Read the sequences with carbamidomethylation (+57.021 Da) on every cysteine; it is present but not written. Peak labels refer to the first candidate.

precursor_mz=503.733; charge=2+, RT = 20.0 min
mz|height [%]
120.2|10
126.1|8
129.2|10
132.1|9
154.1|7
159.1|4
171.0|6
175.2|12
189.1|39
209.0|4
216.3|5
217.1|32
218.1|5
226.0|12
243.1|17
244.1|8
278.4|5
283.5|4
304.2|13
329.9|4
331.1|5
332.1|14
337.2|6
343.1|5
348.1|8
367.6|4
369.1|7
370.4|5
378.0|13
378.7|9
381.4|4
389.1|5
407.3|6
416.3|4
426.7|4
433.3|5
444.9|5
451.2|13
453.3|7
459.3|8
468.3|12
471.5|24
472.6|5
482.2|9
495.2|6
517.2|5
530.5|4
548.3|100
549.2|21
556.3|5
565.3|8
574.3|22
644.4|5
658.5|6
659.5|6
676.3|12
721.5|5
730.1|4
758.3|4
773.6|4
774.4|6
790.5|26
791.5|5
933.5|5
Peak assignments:
y1	175.2
y2	304.2
y3	451.2
y4	548.3
y5	676.3
y6	790.5
b2	217.1
b3	331.1
b4	459.3
b5	556.3
y3-H2O	433.3
a2	189.1
imm F	120.2
y4 13C	549.2
y6 13C	791.5
Best hit: SENQPFER
Assignment confidence: 0.99
Lower-ranked matches: n/a
Elemental formula: C42H63N13O16
Theoretical neutral mass: 1005.4516 Da
Explained intensity: 46%
Cleavages seen: 6 of 7
Neutral mass: 1005.451 Da
Order not fixed by the main ion series: S1-E2

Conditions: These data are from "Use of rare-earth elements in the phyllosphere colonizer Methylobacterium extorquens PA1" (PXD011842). Origin (species): Methylorubrum extorquens PA1. The proteins underwent trypsin digestion. Spectra were acquired by HCD fragmentation; the instrument was Orbitrap Fusion. Fragment masses are of low resolution, good to about 0.5 m/z.